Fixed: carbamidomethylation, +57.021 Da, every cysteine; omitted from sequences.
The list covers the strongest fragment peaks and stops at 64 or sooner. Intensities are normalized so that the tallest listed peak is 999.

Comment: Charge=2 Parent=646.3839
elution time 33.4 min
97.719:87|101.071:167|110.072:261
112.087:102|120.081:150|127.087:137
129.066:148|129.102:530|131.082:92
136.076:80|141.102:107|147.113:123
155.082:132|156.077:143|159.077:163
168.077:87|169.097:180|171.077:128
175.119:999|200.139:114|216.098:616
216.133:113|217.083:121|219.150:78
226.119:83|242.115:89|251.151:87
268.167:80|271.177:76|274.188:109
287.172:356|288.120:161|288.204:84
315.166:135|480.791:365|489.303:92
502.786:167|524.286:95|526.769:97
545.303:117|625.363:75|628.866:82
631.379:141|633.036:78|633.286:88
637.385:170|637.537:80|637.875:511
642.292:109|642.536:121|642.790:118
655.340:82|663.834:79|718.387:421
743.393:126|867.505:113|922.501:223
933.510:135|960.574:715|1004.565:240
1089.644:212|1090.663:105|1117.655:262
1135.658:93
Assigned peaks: int AG-CO = 101.071; Imm-H = 110.072; Imm-R-NH3 = 112.087; int AG = 129.066; a2 = 131.082; b2 = 159.077; y1 = 175.119; b3 = 216.098; int IH = 251.151; y2-NH3 = 271.177; a4 = 287.172; y2 = 288.204; b4 = 315.166; y8-NH3^2 = 480.791; y8^2 = 489.303; b10^2 = 502.786; prec-NH3^2 = 637.875; b9 = 867.505; y8-NH3 = 960.574; b10 = 1004.565; b11 = 1117.655
Putative IDs:
* SAGVPSRVIHIR [very strong]
Intensity explained: 50% | Bonds covered: 6 of 11 | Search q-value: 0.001 | Protein match: Polypyrimidine tract-binding protein 1 (PTBP1, P26599) | Residues: 53-64 | Organism: Homo sapiens | Order taken from the database: S1-A2, P5-I9

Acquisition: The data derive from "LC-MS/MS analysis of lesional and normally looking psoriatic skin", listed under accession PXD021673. Sample organism: Homo sapiens. Proteins were subjected to digestion with trypsin. Instrument and fragmentation method: Q Exactive, HCD.